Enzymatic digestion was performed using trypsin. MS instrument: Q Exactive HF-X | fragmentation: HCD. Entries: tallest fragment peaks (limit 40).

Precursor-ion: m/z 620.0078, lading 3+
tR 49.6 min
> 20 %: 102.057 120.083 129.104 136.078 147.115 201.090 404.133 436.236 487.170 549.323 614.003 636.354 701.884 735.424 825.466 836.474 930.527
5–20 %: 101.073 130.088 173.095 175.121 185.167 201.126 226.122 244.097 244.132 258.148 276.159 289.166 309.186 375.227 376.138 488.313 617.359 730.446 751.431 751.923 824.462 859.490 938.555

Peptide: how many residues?
16 residues long.

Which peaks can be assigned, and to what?
y1	147.115
y2	276.159
y3	375.227
y4	488.313
y5	617.359
y5 2+	309.186
y6	730.446
y7	859.490
y8	930.527
y12 2+	701.884
b2	244.097
y1-H2O	129.104
y1-NH3	130.088
y2-H2O	258.148
a1	101.073
prec-H2O 3+	614.003
Imm-E	102.057

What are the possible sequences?
QDLVDKTQAEIEIVEK
Confidence: very strong

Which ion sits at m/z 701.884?
The peak at m/z 701.884 is the ion y12 2+, which here means the last 12 residues (DKTQAEIEIVEK), charge 2+.

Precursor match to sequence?
A theoretical m/z of 619.9983 puts the error at +15.3 ppm.